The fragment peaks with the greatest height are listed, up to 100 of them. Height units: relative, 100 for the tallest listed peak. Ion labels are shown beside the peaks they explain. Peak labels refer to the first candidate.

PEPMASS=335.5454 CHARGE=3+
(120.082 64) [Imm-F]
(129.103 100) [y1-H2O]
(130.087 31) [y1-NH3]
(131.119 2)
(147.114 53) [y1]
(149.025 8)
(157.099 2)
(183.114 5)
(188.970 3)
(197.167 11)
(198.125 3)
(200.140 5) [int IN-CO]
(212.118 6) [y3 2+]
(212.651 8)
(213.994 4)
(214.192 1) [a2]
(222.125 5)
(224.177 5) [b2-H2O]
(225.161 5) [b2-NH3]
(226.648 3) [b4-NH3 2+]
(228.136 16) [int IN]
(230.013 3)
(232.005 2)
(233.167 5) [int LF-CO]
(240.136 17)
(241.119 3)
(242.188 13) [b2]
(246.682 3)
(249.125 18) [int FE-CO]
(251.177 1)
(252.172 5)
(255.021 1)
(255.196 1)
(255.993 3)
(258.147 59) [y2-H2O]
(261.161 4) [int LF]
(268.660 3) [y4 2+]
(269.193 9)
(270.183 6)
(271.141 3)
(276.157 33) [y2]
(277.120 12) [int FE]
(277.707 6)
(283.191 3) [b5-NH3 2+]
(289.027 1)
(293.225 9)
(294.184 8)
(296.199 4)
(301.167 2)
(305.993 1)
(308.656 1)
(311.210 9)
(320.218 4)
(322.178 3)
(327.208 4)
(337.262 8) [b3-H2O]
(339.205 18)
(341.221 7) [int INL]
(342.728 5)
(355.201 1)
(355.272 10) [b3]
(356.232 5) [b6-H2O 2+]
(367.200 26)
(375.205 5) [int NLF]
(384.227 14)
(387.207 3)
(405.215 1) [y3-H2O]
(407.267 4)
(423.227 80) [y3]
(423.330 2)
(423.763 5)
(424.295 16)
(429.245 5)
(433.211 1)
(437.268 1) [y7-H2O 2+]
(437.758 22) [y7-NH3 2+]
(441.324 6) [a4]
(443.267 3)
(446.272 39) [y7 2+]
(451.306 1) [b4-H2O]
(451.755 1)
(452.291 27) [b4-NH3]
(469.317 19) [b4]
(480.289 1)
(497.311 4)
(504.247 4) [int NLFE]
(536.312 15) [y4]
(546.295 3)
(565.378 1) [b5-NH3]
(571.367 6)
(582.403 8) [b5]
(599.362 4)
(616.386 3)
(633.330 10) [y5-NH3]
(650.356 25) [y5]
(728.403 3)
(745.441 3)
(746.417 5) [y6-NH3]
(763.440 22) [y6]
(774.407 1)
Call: LKINLFEK
Probability correct: 0.99
Modifications: none
Monoisotopic mass: 1003.6066 Da
Precursor error: +7.7 ppm
Matched intensity: 72%
Protein match: G2 and S phase-expressed protein 1 (GTSE1, Q9NYZ3)
Measured neutral mass: 1003.614 Da
Stretches of unproven order: none

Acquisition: The sample material stems from Homo sapiens. The digesting enzyme was trypsin. Fragmented by HCD.